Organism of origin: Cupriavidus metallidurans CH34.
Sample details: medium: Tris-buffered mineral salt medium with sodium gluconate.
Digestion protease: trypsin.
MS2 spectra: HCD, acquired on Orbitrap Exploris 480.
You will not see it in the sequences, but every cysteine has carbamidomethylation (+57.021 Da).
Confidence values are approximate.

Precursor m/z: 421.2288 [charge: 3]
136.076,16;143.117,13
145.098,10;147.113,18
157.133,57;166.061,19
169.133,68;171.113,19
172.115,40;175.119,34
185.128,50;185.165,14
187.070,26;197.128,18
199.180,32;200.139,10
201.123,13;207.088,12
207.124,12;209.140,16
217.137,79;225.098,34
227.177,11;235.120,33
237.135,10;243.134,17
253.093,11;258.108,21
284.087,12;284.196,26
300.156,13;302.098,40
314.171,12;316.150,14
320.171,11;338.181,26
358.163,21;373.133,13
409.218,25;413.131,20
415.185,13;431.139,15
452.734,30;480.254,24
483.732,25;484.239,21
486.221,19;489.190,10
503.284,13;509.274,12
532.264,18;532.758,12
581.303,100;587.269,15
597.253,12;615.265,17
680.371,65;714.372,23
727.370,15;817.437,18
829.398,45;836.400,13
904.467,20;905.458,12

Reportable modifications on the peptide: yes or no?
No modification to report.

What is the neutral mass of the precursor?
1260.665 Da, where the mass equals 3 times (m/z − 1.00728).

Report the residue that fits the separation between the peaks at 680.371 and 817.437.
The distance between the peaks is 137.066, which fits the residue mass of histidine (H), 137.059.

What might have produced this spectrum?
1. MLLSHVTGFTR (confidence 99%)

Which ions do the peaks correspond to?
| m/z | ion |
|---|---|
| 175.119 | y1 |
| 480.254 | y4 |
| 581.303 | y5 |
| 680.371 | y6 |
| 817.437 | y7 |
| 409.218 | y7^2 |
| 904.467 | y8 |
| 452.734 | y8^2 |
| 509.274 | y9^2 |
| 217.137 | a2 |
| 320.171 | internal LSH-18 |
| 338.181 | internal LSH |

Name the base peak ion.
m/z 581.303 is due to y5, that is, the last 5 residues (TGFTR), charge 1+.

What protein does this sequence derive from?
Release factor glutamine methyltransferase (prmC, Q1LIF1), residues 57 to 67.

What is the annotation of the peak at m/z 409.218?
You are looking at y7^2 at m/z 409.218, which corresponds to the last 7 residues (HVTGFTR), charge 2+.

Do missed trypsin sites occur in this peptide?
No missed sites.